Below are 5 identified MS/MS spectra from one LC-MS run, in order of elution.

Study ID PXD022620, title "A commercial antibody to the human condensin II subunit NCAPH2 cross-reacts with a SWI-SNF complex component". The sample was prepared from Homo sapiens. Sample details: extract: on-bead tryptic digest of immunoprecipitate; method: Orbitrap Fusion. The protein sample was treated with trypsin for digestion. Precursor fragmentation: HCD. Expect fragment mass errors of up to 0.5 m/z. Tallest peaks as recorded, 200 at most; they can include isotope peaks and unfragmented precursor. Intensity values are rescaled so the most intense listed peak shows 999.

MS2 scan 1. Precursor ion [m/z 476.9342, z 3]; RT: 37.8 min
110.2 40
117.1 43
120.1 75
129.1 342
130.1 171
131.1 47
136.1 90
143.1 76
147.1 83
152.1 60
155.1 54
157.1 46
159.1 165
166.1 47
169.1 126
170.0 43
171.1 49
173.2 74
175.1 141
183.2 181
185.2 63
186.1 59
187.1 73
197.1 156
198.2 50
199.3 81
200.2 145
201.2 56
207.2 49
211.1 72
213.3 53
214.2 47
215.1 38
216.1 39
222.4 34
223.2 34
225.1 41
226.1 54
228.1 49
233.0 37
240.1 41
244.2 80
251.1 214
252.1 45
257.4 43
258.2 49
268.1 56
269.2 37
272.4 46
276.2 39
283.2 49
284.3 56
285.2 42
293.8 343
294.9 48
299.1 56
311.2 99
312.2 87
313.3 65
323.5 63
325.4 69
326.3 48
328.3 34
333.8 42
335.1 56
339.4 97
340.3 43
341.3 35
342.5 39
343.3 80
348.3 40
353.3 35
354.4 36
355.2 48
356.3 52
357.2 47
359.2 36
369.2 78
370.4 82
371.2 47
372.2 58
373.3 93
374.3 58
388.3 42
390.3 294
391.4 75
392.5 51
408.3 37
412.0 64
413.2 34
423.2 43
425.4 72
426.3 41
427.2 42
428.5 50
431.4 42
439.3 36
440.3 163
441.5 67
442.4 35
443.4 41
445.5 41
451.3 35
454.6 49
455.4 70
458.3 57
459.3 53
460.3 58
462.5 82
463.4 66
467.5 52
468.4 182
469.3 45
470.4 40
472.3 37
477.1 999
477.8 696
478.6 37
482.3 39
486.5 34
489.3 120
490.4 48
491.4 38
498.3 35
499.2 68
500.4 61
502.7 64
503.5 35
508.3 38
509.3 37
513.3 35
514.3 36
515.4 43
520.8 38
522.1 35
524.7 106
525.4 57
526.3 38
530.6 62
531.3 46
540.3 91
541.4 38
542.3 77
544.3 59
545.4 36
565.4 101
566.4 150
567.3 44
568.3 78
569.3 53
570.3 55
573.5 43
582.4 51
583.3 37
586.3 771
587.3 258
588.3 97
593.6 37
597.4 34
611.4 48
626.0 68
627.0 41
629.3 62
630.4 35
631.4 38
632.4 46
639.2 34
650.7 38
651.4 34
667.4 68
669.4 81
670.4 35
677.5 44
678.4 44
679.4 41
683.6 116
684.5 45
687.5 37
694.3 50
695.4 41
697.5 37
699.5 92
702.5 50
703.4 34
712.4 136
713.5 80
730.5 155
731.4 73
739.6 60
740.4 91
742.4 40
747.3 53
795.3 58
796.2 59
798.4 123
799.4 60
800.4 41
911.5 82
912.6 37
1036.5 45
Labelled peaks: y1+ +K = 147.1, y2+ +E = 276.2, y3+ +N = 390.3, y4+ +V = 489.3, y5+ +P = 586.3, y5++ = 293.8, y6+ +L = 699.5, b2+ +AK = 200.2, b4+ +GV = 356.3, b5+ +W = 542.3, b6+ +S = 629.3, b7+ +T = 730.5, b2-NH3+ = 183.2, b7-H2O+ = 712.4, y1-H2O+ or b3++ = 129.1, Imm-W = 159.1, y3+ 13C = 391.4, y4+ 13C = 490.4, y5+ 13C = 587.3, b7-H2O+ 13C = 713.5, b7+ 13C = 731.4
Interpretation: AKGVWSTLPVNEK
Confidence: 99%
PTMs: none
Elemental formula: C65H105N17O19
Share of listed intensity explained: 23%
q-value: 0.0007
Order not fixed by the main ion series: A1-K2, G3-V4

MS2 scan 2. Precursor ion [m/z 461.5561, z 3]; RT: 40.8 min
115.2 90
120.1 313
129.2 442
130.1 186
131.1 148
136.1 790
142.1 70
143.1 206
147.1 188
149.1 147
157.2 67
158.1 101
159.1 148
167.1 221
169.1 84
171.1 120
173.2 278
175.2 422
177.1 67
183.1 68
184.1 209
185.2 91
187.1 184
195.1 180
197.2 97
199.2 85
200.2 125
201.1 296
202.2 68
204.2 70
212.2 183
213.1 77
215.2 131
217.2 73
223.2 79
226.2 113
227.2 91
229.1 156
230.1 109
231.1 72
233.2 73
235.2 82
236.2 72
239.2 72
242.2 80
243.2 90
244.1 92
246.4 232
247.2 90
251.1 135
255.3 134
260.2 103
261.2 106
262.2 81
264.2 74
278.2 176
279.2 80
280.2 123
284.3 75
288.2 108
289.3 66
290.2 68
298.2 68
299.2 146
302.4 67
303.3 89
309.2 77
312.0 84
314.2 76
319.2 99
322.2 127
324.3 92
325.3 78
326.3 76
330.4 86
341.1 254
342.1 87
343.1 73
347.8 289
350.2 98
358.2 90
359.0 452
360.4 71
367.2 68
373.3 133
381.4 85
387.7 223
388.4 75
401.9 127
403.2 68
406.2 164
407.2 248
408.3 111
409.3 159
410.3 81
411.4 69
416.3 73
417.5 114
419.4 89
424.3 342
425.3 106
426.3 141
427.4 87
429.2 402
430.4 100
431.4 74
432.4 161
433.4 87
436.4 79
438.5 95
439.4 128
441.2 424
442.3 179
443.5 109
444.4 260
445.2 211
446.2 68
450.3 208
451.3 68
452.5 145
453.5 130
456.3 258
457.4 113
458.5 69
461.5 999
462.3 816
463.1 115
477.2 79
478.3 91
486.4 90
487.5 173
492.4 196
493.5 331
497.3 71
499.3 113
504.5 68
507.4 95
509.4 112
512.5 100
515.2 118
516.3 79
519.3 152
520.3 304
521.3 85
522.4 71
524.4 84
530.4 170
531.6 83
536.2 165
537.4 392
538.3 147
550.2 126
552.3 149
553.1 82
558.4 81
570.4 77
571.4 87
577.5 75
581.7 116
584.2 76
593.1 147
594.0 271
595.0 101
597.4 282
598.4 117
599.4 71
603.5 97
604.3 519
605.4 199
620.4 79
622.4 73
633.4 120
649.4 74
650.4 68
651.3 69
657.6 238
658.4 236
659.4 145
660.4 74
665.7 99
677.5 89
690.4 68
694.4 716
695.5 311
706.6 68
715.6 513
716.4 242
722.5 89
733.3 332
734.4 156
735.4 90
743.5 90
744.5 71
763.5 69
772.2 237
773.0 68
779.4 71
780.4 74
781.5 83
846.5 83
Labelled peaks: y1+ +R = 175.2, y2+ +C = 278.2, y3+ +Y = 441.2, y4+ +Y = 604.3, y5+ +E = 733.3, y6+ +L = 846.5, b4+ = 424.3, b5+ +I = 537.4, b7+ +LE = 779.4, Imm-Y = 136.1, b4+ 13C = 425.3, b5+ 13C = 538.3, y4+ 13C = 605.4, y5+ 13C = 734.4
Interpretation: QTHGILEYYCR
Confidence: 90%

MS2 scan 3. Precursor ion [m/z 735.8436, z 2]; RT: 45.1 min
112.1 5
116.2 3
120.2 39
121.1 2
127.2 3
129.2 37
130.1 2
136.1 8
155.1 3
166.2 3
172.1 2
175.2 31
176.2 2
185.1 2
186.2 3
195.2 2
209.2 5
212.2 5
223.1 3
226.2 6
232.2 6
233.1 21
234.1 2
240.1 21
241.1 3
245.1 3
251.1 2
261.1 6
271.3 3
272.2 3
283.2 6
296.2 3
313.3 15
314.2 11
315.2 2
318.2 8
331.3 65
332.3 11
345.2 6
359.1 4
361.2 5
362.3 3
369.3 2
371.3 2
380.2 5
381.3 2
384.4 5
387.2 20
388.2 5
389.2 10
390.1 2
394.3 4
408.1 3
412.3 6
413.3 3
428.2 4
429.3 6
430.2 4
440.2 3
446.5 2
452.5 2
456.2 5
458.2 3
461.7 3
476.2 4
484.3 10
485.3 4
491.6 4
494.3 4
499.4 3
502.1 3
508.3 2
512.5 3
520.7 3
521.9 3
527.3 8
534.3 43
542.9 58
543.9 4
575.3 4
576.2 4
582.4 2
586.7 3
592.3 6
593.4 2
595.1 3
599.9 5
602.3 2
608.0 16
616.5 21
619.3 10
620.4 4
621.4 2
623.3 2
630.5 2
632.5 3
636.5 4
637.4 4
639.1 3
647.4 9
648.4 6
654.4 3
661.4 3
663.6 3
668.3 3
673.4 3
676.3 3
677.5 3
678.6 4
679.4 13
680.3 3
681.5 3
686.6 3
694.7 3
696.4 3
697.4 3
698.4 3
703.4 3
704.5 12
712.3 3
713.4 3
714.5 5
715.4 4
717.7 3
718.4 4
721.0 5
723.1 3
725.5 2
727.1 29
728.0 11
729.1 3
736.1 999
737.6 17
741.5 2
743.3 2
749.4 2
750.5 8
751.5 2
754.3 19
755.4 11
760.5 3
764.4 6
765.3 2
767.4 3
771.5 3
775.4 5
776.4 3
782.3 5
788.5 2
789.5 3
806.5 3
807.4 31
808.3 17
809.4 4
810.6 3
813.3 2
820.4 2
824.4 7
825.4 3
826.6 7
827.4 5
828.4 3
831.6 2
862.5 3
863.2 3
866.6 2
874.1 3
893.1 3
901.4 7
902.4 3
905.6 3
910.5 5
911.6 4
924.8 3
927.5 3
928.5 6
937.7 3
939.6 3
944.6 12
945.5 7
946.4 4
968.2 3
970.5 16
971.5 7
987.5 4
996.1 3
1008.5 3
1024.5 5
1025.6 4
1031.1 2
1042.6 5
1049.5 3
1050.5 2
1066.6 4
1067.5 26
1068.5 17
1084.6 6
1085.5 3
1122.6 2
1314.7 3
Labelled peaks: y1+ +R = 175.2, y2+ +R = 331.3, y5+ +SYD = 696.4, y6+ +A = 767.4, y7+ +G = 824.4, y8+ +Y = 987.5, y9+ +P = 1084.6, y9++ = 542.9, y10++ +F = 616.5, b1+ +[Gln->pyro-Glu]-Q = 112.1, b2+ +Q = 240.1, b3+ +F = 387.2, b4+ +P = 484.3, b5+ +Y = 647.4, b7+ +GA = 775.4, b8+ +S = 862.5, y2-H2O+ = 313.3, y3-H2O+ = 428.2, y3-NH3+ = 429.3, y4-NH3+ = 592.3, y5-NH3+ = 679.4, y6-H2O+ = 749.4, y7-NH3+ = 807.4, y8-NH3+ = 970.5, y9-NH3+ = 1067.5, b2-NH3+ = 223.1, b9-NH3+ = 1008.5, a2+ = 212.2, a5+ = 619.3, precursor-H2O++ = 727.1, Imm-F = 120.2, Imm-Y = 136.1, b3+ 13C = 388.2, b4+ 13C = 485.3, y4-NH3+ 13C = 593.4, y5-NH3+ 13C = 680.3, b7+ 13C = 776.4, y7-NH3+ 13C = 808.3, y7+ 13C = 825.4, y8-NH3+ 13C = 971.5, y9-NH3+ 13C = 1068.5, y9+ 13C = 1085.5
Interpretation: [Gln->pyro-Glu]-QQFPYGASYDRR
Confidence: 99%
PTMs: cyclisation to pyroglutamate on the N-terminus
Elemental formula: C66H91N19O20
Share of listed intensity explained: 24%
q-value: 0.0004
Order not fixed by the main ion series: Y9-D10

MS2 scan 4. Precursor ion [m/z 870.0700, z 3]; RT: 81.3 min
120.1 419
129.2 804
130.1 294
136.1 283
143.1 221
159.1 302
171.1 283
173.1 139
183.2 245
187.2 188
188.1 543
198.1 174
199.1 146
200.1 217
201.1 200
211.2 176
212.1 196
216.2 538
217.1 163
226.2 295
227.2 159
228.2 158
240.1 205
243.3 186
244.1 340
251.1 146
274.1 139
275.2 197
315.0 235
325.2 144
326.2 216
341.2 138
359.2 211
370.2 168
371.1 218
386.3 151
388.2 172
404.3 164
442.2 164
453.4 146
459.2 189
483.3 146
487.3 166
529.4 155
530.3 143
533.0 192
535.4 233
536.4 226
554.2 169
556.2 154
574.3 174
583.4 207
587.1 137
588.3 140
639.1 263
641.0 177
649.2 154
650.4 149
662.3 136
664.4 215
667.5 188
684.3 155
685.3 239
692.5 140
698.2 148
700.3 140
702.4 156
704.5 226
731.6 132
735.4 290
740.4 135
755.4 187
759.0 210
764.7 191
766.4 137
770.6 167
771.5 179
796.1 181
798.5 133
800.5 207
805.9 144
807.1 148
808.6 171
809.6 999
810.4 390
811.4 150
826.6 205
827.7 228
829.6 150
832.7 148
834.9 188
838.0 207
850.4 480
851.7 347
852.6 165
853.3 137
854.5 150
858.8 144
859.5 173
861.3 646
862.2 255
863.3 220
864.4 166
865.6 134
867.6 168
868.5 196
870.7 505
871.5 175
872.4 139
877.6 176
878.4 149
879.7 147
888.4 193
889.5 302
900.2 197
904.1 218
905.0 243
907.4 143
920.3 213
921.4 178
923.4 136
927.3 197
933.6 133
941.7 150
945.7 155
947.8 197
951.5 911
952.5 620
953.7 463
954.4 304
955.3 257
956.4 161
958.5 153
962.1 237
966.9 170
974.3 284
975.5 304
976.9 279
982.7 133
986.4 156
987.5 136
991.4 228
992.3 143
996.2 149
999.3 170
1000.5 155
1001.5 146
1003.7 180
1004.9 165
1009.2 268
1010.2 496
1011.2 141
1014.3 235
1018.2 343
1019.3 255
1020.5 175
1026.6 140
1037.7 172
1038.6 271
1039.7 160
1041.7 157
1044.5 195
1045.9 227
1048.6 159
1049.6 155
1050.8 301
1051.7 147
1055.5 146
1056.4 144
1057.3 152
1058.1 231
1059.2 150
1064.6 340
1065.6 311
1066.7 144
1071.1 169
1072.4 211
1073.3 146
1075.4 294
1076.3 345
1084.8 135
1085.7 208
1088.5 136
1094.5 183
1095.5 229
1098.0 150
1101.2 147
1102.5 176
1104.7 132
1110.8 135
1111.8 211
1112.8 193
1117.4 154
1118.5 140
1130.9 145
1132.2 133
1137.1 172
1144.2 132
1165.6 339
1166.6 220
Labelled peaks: y2+ +KK = 275.2, y3+ +E = 404.3, y4+ +M = 535.4, y5+ +E = 664.4, y6+ +A = 735.4, y7+ +D = 850.4, y8+ +T = 951.5, y9+ +L = 1064.6, y10+ +T = 1165.6, y12++ +LE = 704.5, y14++ +PL = 809.6, y15++ +C = 861.3, y16++ +W = 954.4, y17++ +Q = 1018.2, b2+ +NT = 216.2, b4+ +GD = 388.2, b5+ +A = 459.2, b6+ +D = 574.3, b8+ +QW = 888.4, b9+ +C = 991.4, b10+ +P = 1088.5, b15++ = 829.6, b19++ = 1037.7, y1-H2O+ = 129.2, b2-H2O+ = 198.1, b4-H2O+ = 370.2, b6-H2O+ = 556.2, b7-H2O+ = 684.3, a2+ = 188.1, Imm-W = 159.1, y8+ 13C = 952.5, b9+ 13C = 992.3, y10+ 13C = 1166.6
Interpretation: NTGDADQWCPLLETLTDAEMEKK
Confidence: 90%

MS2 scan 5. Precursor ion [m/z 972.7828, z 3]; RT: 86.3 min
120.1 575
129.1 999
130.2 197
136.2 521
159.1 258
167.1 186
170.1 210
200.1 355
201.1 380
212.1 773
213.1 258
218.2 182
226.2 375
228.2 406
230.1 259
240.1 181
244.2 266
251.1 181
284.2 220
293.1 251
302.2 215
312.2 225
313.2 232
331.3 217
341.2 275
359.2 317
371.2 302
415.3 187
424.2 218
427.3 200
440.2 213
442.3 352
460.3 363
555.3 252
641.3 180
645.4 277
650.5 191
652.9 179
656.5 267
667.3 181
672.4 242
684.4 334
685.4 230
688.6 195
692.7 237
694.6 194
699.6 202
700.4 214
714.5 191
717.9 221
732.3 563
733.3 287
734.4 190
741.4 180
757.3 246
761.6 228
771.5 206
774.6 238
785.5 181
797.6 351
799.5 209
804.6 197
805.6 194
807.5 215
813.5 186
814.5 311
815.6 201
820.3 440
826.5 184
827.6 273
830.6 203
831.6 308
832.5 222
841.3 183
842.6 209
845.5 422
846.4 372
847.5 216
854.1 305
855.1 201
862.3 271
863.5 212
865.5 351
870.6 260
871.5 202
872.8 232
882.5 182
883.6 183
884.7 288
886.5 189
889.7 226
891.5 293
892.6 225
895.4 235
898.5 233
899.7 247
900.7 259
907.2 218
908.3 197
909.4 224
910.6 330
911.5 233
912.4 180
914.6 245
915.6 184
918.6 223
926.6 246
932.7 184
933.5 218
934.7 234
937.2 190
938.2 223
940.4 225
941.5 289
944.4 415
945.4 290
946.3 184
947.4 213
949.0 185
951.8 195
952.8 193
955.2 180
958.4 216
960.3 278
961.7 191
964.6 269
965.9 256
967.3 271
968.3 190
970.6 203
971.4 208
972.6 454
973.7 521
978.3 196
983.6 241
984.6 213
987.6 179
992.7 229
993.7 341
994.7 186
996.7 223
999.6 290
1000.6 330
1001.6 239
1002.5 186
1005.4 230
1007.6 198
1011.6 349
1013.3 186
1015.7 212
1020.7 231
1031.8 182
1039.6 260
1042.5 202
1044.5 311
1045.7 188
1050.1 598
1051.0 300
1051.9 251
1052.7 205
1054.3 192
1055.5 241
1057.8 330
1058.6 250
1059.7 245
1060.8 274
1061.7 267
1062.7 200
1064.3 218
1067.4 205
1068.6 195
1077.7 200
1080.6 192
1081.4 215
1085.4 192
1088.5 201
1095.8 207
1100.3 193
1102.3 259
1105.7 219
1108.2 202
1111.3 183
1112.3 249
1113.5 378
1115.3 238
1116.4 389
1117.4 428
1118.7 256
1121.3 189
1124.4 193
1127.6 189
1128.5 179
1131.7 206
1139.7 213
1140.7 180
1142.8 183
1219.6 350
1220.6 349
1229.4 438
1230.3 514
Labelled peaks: y2+ +HR = 312.2, y5+ +TCE = 645.4, y6+ +S = 732.3, y7+ +L = 845.5, y8+ +V = 944.4, y10+ +GD = 1116.4, y11+ +C = 1219.6, y14++ +TQV = 774.6, y19++ = 1080.6, y22++ +PAE = 1229.4, b2+ +AS = 159.1, b3+ +A = 230.1, b4+ +E = 359.2, b5+ +T = 460.3, b8+ +PAE = 757.3, b9+ +E = 886.5, b3-H2O+ = 212.1, b4-H2O+ = 341.2, y6+ 13C = 733.3, y8+ 13C = 945.4
Interpretation: ASAETPAEEQELLTQVCGDVLSTCEHR
Confidence: 90%